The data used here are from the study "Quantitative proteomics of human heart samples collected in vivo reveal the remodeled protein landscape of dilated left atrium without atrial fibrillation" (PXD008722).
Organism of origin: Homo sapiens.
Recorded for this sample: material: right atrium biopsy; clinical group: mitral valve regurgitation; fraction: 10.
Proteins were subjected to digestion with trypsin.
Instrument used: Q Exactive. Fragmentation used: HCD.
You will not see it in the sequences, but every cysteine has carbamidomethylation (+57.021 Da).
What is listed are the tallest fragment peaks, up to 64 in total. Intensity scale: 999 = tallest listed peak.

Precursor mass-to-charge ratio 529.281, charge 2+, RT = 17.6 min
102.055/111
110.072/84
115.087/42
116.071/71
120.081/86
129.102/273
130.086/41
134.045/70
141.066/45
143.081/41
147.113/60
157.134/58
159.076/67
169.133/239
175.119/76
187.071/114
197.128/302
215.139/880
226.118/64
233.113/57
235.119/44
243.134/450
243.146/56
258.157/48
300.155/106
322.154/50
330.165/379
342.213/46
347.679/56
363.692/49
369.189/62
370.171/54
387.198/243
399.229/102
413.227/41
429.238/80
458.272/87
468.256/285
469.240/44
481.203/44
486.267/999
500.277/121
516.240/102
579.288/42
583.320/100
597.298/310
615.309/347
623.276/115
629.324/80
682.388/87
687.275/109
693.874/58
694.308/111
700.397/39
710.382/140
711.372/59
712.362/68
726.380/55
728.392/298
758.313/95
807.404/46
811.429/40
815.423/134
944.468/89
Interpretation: TVVEEIDPR (prob. 65%); else TVEVEIDPR (prob. 25%)
Annotation, taking the likeliest candidate:
- y1, 175.119
- y3, 387.198
- y4, 500.277
- y5, 629.324
- b4, 429.238
- y3-H2O, 369.189
- y3-NH3, 370.171
- imm(E), 102.055